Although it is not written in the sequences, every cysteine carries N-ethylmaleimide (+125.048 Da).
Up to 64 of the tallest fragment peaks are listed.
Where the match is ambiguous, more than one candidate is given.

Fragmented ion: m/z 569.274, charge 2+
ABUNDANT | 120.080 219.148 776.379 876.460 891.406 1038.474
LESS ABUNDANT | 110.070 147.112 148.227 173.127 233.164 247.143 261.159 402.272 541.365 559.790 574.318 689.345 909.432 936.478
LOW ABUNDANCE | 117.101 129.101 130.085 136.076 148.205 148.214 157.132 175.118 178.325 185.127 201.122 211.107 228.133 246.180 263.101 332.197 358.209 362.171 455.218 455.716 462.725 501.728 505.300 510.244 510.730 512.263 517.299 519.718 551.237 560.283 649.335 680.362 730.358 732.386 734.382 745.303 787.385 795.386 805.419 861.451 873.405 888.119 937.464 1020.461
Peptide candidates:
- VFDSN[Deamidated]GDGVVK, probability 99%
Mods: deamidation on N5 | Molecular formula: C49H76N12O19 | Calculated monoisotopic mass: 1136.5350 Da | Explained intensity: 52% | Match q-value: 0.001 | Precursor neutral mass: 1136.533 Da | Stretches of unproven order: G8-V9
Assignments: imm. F (120.080), y1-H2O (129.101), y1-NH3 (130.085), y1 (147.112), a2 (219.148), y2 (246.180), b2 (247.143), int(FD) (263.101), b3 (362.171), y4 (402.272), y10-H2O^2 (510.730), y5 (517.299), y6 (574.318), y7 (689.345), y8 (776.379), y9 (891.406), y10-H2O (1020.461), y10 (1038.474)

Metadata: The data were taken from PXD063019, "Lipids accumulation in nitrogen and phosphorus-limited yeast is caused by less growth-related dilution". The study's record names Yarrowia lipolytica and Rhodotorula toruloides. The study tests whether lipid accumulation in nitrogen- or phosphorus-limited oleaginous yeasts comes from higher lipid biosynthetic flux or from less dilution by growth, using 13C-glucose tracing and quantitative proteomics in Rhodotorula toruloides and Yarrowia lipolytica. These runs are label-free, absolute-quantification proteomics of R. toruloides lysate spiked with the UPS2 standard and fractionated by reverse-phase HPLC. Enzyme used for proteolysis: trypsin. Fragmentation = HCD.